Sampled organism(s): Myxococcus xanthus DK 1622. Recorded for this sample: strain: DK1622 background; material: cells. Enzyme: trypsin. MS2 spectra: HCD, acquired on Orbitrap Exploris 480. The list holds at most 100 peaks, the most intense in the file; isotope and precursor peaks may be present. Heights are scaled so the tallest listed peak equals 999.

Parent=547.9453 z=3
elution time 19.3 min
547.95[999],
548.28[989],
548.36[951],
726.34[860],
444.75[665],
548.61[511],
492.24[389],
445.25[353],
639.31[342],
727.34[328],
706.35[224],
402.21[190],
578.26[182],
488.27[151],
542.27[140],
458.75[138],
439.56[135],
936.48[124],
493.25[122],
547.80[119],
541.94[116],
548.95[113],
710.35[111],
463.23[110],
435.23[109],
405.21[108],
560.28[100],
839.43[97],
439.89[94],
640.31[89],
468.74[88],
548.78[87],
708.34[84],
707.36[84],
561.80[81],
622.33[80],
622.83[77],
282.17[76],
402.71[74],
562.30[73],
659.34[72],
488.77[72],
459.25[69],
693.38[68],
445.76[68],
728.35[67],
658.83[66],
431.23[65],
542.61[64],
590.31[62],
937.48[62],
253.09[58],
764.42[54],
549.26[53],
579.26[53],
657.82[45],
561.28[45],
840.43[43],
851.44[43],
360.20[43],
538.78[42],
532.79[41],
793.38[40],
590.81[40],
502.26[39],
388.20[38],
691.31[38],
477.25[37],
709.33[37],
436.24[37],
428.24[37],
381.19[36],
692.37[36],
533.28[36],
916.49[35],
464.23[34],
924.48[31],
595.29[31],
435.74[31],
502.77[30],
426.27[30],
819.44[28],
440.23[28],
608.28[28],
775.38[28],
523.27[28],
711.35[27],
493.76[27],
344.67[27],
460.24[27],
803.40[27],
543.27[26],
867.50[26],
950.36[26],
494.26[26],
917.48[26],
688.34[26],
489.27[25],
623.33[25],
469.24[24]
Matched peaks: y3+ +TER at 405.21 | y4+ +S at 492.24 | y5+ +F at 639.31 | y6+ +S at 726.34 | y7+ +I at 839.43 | y8+ +P at 936.48 | y8++ at 468.74 | y9++ +K at 532.79 | y10++ +D at 590.31 | y11++ +H at 658.83 | y11+++ at 439.56 | y12+++ +L at 477.25 | b4+ at 463.23 | b5+ +D at 578.26 | b6+ +K at 706.35 | b7+ +P at 803.40 | b7++ at 402.21 | b8+ +I at 916.49 | b8++ at 458.75 | b9++ +S at 502.26 | b6-H2O+ at 688.34 | b6-H2O++ at 344.67 | a4+ at 435.23 | precursor-H2O+++ at 541.94 | precursor-NH3+++ at 542.27 | precursor+++ at 547.95 | int HD at 253.09 | int HDK at 381.19 | int KPIS at 426.27 | b7++ isotope at 402.71 | y11+++ isotope at 439.89 | y11+++ 2nd isotope at 440.23 | b8++ isotope at 459.25 | b4+ isotope at 464.23 | y8++ isotope at 469.24 | y4+ isotope at 493.25 | y4+ 2nd isotope at 494.26 | b9++ isotope at 502.77 | precursor-NH3+++ isotope at 542.61 | precursor+++ isotope at 548.28 | precursor+++ 2nd isotope at 548.61 | precursor+++ 3rd isotope at 548.95 | b5+ isotope at 579.26 | y10++ isotope at 590.81 | y5+ isotope at 640.31 | b6+ isotope at 707.36 | y6+ isotope at 727.34 | y6+ 2nd isotope at 728.35 | y7+ isotope at 840.43 | b8+ isotope at 917.48 | y8+ isotope at 937.48
Leading candidate: (pyro)-QTLHDKPISFSTER
Confidence: 99%
PTMs: cyclisation to pyroglutamate on the N-terminus; Formula: C72H112N20O24; Cleavages seen: 10 of 13; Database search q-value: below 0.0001; Order not shown by the fragments: Q1-T2, T12-R14